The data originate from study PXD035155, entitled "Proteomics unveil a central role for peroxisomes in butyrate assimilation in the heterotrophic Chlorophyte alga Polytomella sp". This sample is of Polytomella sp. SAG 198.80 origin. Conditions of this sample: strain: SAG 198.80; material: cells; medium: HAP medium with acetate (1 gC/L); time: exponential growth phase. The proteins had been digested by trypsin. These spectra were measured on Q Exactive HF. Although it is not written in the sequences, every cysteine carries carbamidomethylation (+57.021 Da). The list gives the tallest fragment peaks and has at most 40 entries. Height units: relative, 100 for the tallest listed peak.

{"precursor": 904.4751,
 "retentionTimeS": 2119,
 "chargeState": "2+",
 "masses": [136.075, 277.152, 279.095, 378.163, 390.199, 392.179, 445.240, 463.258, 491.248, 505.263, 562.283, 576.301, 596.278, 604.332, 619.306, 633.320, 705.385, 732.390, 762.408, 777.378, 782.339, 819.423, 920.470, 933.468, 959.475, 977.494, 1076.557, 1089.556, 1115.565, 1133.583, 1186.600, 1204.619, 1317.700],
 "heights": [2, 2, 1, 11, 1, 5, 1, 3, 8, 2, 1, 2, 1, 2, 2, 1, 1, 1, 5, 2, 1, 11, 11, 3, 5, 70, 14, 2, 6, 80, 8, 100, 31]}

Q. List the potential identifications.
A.
#1 VDYLIAGVGTGGTITGTGR 99%

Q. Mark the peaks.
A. y7 at 705.385, y8 +G at 762.408, y9 +G at 819.423, y10 +T at 920.470, y11 +G at 977.494, y12 +V at 1076.557, y13 +G at 1133.583, b3 +VDY at 378.163, b4 +L at 491.248, b5 +I at 604.332, b7 +AG at 732.390, b13 at 1204.619, b14 +I at 1317.700, y11-H2O at 959.475, y13-H2O at 1115.565, b13-H2O at 1186.600, int(YL) at 277.152, int(DY) at 279.095, int(DYL) at 392.179, int(DYLI) at 505.263, imm Y at 136.075

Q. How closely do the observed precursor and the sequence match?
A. Calculated m/z: 904.4811; error: -6.6 ppm.

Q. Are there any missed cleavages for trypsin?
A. Zero missed sites.

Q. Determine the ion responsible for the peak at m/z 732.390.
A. That peak, m/z 732.390, is b7: the first 7 residues (VDYLIAG), charge 1+.